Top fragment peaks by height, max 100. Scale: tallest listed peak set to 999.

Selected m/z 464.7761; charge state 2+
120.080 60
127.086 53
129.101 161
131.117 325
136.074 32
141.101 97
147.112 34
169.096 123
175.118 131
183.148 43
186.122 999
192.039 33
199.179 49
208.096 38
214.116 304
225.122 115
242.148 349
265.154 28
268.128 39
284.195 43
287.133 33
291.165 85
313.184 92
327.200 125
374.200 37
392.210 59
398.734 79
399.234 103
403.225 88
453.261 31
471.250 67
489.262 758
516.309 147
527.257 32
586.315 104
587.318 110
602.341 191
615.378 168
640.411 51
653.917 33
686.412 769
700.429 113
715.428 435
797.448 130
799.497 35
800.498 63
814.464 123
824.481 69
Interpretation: NVLLPTSGK (almost certain, 99%)
Chemical formula: C41H73N11O13
Calculated monoisotopic mass: 927.5389 Da
Cleavages seen: 6 of 8
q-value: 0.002
Neutral mass: 927.538 Da
Stretches of unproven order: N1-V2, S7-G8
Interpreted peaks: 129.101 y1-H2O+; 147.112 y1+; 186.122 a2+; 214.116 b2+; 291.165 y3+; 327.200 b3+; 374.200 y4-H2O+; 392.210 y4+; 471.250 y5-H2O+; 489.262 y5+; 602.341 y6+; 715.428 y7+

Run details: The proteins underwent trypsin digestion. Data were collected with HCD fragmentation on Orbitrap Exploris 480.